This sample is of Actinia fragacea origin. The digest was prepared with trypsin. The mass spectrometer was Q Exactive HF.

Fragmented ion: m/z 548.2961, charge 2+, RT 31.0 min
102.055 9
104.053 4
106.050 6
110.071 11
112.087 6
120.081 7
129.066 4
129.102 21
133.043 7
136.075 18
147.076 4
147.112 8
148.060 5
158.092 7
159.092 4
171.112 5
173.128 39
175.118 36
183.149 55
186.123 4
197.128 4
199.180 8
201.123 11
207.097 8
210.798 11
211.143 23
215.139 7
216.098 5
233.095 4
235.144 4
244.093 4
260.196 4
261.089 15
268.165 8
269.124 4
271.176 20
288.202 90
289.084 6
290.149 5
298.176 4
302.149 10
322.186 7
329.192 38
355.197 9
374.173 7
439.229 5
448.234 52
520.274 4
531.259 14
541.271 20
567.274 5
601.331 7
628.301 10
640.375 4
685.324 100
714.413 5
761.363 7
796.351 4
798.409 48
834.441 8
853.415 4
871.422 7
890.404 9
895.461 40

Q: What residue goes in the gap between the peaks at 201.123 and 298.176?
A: The separation is 97.053, consistent with proline (P) at residue mass 97.053.

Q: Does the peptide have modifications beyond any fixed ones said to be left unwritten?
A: Negative.

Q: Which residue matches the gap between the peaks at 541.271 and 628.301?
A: For a gap of 87.030, the match is serine (S), with residue mass 87.032.

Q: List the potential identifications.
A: SLPLGSPDGPR
How sure: near certain
Could also be: -

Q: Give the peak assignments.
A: 685.324 y7 | 183.149 internal LP-CO | 448.234 y9++ | 798.409 y8 | 895.461 y9 | 173.128 a2 | 329.192 y3 | 175.118 y1 | 211.143 internal LP | 541.271 y5 | 201.123 b2 | 628.301 y6 | 355.197 internal PLGS | 268.165 internal PLG | 158.092 y1-NH3 | 112.087 R-NH3 immonium | 567.274 internal PLGSPD | 439.229 y9-H2O++ | 171.112 internal LG | 298.176 b3

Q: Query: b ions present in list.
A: b2 and b3.

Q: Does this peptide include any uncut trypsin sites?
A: Missed cleavages: none.

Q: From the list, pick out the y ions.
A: y1, y3, y5, y6, y7, y8 and y9.

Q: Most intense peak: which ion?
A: You are looking at y7 at m/z 685.324, which corresponds to the last 7 residues (GSPDGPR), charge 1+.